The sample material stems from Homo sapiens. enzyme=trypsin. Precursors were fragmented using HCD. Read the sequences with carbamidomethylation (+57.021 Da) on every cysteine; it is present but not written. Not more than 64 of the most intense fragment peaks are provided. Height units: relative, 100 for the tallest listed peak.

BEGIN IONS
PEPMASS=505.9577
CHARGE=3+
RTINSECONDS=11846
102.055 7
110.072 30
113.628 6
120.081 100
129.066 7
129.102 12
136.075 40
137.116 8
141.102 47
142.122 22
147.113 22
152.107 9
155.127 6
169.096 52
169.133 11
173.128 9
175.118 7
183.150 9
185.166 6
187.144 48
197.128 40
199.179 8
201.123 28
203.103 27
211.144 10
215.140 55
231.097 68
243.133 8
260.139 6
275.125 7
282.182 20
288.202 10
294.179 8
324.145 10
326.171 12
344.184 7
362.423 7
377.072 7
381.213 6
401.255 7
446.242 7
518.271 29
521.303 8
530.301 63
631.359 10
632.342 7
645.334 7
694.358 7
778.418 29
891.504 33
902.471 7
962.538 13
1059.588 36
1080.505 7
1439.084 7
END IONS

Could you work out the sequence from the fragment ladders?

Converting the precursor at m/z 505.9577 (3+) to neutral mass gives 1514.851 Da.

y-ion series, C-terminus onward, starting at 19.018 (water plus a proton):
y1 147.113: +128.095 = K
y2 294.179: +147.066 = F
y3 381.213: +87.034 = S
y4 518.271: +137.058 = H
y5 631.359: +113.088 = L/I
y6 778.418: +147.059 = F
y7 891.504: +113.086 = L/I
y8 962.538: +71.034 = A
y9 1059.588: +97.050 = P
What remains between the final y ion and the whole peptide (MH+)? 456.27 = a gap, not read here

Series: b; read from: N-terminus; start: a proton (1.007):
b2 215.140: +214.133 = a mass that would fit L/I + T
b3 344.184: +129.044 = E

Across the two ladders, b 344.184 to the complement of y 1059.588: 113.09 = L/I

Reading, N- to C-terminus: <gap 214.133>ELPALFLHSFK (unresolved stretches are given as masses). Read L as L or I.

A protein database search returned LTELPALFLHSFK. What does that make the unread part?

214.133 = LT (calculated 214.132)
Total: 1514.850 Da calculated, 1514.851 Da from the precursor.

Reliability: secure, 99%
Marked peaks: [(102.06, "immonium E"), (110.07, "immonium H"), (120.08, "immonium F"), (129.10, "y1-H2O"), (141.10, "int(PA-CO)"), (147.11, "y1"), (169.10, "int(PA)"), (183.15, "int(LP-CO)"), (187.14, "a2"), (197.13, "b2-H2O"), (203.10, "int(TE-CO)"), (211.14, "int(LP)"), (215.14, "b2"), (231.10, "int(TE)"), (243.13, "int(EL)"), (282.18, "int(LPA)"), (294.18, "y2"), (326.17, "b3-H2O"), (344.18, "b3"), (381.21, "y3"), (518.27, "y4"), (521.30, "y9-H2O++"), (530.30, "y9++"), (631.36, "y5"), (778.42, "y6"), (891.50, "y7"), (962.54, "y8"), (1059.59, "y9")]